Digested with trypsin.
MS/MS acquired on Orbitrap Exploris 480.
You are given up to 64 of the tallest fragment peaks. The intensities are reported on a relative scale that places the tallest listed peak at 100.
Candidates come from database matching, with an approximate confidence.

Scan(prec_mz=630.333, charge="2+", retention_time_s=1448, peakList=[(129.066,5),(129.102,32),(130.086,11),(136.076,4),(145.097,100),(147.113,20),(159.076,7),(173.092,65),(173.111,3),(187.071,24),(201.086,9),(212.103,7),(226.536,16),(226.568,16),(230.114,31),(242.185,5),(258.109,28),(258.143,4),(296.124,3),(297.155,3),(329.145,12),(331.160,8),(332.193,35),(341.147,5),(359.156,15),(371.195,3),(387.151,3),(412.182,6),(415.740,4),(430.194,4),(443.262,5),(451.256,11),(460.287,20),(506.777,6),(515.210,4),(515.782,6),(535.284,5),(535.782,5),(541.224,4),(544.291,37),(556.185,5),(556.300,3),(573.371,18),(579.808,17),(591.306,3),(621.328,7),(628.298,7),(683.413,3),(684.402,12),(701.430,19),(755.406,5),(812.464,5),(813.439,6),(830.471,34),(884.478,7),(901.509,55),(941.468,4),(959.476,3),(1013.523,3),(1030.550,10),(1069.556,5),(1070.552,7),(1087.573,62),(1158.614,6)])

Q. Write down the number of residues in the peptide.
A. 12 residues in total.

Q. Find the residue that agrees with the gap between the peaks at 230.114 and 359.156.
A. The interval measures 129.042 and matches glutamate (E), residue mass 129.043.

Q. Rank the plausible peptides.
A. TAGEAEQLKGQK
Confidence: confident
Runners-up: n/a

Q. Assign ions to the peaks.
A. 145.097 is a2 | 173.092 is b2 | 1087.573 is y10 | 901.509 is y8 | 544.291 is y10(2+) | 332.193 is y3 | 830.471 is y7 | 129.102 is y1-H2O | 230.114 is b3 | 258.109 is int. EQ | 187.071 is int. GE | 460.287 is y4 | 147.113 is y1 | 701.430 is y6 | 573.371 is y5 | 579.808 is y11(2+) | 359.156 is b4 | 329.145 is int. AEQ | 684.402 is y6-NH3 | 451.256 is y8(2+) | 130.086 is y1-NH3 | 1030.550 is y9 | 201.086 is int. EA | 331.160 is a4 | 621.328 is p-H2O(2+) | 159.076 is int. GE-CO | 1070.552 is y10-NH3 | 884.478 is y8-NH3 | 212.103 is b3-H2O | 515.782 is y9(2+) | 506.777 is y9-H2O(2+) | 813.439 is y7-NH3 | 412.182 is b5-H2O | 1158.614 is y11 | 535.782 is y10-NH3(2+) | 242.185 is int. LK | 341.147 is b4-H2O | 129.066 is int. AG | 535.284 is y10-H2O(2+) | 443.262 is y4-NH3 | 812.464 is y7-H2O | 1069.556 is y10-H2O | 430.194 is b5 | 415.740 is y7(2+) | 258.143 is y2-NH3 | 541.224 is b6-H2O | 1013.523 is y9-NH3 | 387.151 is int. GEAE | 371.195 is int. EQL

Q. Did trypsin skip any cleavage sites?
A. Count: 1. Location: after K9.

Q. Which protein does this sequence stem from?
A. ABC-type dipeptide transport system, periplasmic component (Ferpe_1462, H9UDD8), residues 298 to 309.

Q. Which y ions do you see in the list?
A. y1, y3, y4, y5, y6, y7, y8, y9, y10 and y11.

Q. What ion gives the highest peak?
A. m/z 145.097 is due to a2, that is, the first 2 residues (TA), charge 1+, minus CO.